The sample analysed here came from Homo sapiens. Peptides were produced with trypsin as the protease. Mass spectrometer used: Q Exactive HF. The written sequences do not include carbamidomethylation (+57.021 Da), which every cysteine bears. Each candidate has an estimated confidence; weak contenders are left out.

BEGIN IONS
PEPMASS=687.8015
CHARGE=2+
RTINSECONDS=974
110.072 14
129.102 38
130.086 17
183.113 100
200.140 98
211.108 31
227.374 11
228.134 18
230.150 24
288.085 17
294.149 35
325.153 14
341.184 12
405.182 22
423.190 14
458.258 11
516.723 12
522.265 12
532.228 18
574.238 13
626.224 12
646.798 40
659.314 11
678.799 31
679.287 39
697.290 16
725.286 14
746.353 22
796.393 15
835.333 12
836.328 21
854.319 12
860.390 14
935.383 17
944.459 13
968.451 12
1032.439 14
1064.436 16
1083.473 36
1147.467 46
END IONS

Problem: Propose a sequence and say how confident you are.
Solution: QVDGDNSHVEM(+15.99)K [0.99]

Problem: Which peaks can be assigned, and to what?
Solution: y2 294.149; y3 423.190; y4 522.265; y5 659.314; y6 746.353; y7 860.390; y9 1032.439; y9²⁺ 516.723; y10 1147.467; y10²⁺ 574.238; b2 228.134; y1-H2O 129.102; y1-NH3 130.086; y2-CH4SO 230.150; y3-H2O 405.182; y4-CH4SO 458.258; y7-CH4SO 796.393; y10-CH4SO 1083.473; b2-NH3 211.108; b3-H2O 325.153; b8-H2O 835.333; b9-NH3 935.383; b10-NH3 1064.436; b10-H2O²⁺ 532.228; a2 200.140; parent-H2O²⁺ 678.799; parent-NH3²⁺ 679.287; int. DGD 288.085; Imm-H 110.072

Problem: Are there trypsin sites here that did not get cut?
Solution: No.

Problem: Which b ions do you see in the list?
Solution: b2.

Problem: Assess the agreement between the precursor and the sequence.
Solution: The theoretical m/z is 687.8013, which gives an error of +0.2 ppm.

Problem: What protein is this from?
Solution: Transferrin receptor protein 1 (TFRC, P02786), residues 28 to 39.